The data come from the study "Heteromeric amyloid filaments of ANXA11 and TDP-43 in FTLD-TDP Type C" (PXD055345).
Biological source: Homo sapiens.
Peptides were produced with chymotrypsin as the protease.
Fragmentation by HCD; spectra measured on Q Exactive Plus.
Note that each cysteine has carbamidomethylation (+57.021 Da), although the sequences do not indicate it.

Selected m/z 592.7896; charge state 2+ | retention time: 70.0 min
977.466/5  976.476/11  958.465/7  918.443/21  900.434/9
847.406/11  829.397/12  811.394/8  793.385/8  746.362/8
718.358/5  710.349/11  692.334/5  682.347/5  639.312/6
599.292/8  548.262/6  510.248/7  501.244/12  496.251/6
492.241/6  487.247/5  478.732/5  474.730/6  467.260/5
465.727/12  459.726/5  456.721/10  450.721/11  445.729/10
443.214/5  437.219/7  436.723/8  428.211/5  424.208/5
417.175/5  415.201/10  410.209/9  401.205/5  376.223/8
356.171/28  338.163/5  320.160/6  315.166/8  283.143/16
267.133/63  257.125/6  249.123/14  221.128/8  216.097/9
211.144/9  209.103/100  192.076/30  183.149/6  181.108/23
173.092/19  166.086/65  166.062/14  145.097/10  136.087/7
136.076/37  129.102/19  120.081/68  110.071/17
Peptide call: AHFKDFTATF (secure)
Precursor mass error: -1.3 ppm
Bonds covered: 7 of 9
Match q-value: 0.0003
Protein match: Pyruvate carboxylase, mitochondrial (PC, P11498)
Location: 1018-1027
Protein's organism: Homo sapiens
Annotation:
- 209.103: b2
- 120.081: immonium F
- 166.086: y1
- 267.133: y2
- 356.171: b3
- 181.108: a2
- 918.443: b8
- 173.092: int TA
- 110.071: immonium H
- 249.123: y2-H2O
- 501.244: b9-H2O^2
- 976.476: y8
- 847.406: b7
- 450.721: b8-H2O^2
- 145.097: int TA-CO
- 900.434: b8-H2O
- 811.394: y7-H2O
- 746.362: b6
- 599.292: b5
- 958.465: y8-H2O
- 510.248: b9^2
- 320.160: y3-H2O
- 492.241: int KDFT
- 548.262: y9-H2O^2
- 424.208: b7^2
- 459.726: b8^2
- 338.163: b3-H2O